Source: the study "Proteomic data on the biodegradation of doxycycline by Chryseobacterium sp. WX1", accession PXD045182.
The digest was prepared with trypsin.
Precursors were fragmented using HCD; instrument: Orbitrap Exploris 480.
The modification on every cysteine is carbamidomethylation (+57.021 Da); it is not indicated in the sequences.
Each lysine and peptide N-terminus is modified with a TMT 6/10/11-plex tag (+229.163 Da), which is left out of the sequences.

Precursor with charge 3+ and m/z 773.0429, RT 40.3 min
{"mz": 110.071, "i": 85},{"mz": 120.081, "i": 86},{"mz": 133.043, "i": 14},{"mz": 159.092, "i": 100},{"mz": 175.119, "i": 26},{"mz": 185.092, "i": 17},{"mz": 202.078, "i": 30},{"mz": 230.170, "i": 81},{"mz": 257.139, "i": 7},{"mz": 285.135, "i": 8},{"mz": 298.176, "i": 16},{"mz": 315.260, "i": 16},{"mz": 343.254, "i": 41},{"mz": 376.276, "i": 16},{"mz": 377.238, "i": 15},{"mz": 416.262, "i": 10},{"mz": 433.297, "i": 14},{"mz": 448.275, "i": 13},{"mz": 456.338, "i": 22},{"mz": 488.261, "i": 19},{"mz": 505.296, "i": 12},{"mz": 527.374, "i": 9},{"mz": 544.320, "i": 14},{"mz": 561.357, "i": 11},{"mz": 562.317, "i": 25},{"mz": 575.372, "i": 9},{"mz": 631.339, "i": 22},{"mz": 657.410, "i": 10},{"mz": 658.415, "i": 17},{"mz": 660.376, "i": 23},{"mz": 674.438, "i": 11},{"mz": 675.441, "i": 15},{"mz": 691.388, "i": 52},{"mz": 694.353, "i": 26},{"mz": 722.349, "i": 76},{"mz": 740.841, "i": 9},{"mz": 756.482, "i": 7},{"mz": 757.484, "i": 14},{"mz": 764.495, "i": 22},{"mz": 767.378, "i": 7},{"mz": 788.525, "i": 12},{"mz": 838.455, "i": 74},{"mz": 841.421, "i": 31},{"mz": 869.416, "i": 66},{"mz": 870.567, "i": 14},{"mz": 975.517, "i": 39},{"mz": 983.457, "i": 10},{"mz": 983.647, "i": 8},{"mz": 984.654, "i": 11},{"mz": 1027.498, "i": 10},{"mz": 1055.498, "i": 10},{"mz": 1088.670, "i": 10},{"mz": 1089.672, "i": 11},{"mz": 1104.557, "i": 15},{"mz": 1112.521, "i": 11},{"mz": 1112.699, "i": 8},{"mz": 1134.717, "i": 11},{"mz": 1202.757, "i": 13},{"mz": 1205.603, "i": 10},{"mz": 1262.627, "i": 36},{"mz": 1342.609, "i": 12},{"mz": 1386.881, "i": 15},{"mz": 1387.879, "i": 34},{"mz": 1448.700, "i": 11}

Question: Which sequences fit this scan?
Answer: FAGGCFWGTEHFFQQIR
Est. probability: 0.99
Close rivals: none

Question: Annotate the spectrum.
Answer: 110.07 [Imm-H], 120.08 [Imm-F], 133.04 [Imm-C(cam)], 159.09 [Imm-W], 175.12 [y(1)+], 230.17 [tag ion], 257.14 [HF-CO internal], 285.14 [HF internal], 377.24 [b(1)+], 416.26 [y(3)+], 448.28 [b(2)+], 488.26 [y(7)++], 505.30 [b(3)+], 544.32 [y(4)+], 562.32 [b(4)+], 691.39 [y(5)+], 694.35 [a(5)+], 722.35 [b(5)+], 838.46 [y(6)+], 841.42 [a(6)+], 869.42 [b(6)+], 975.52 [y(7)+], 1027.50 [a(7)+], 1055.50 [b(7)+], 1104.56 [y(8)+], 1112.52 [b(8)+], 1205.60 [y(9)+], 1262.63 [y(10)+], 1342.61 [b(10)+], 1448.70 [y(11)+]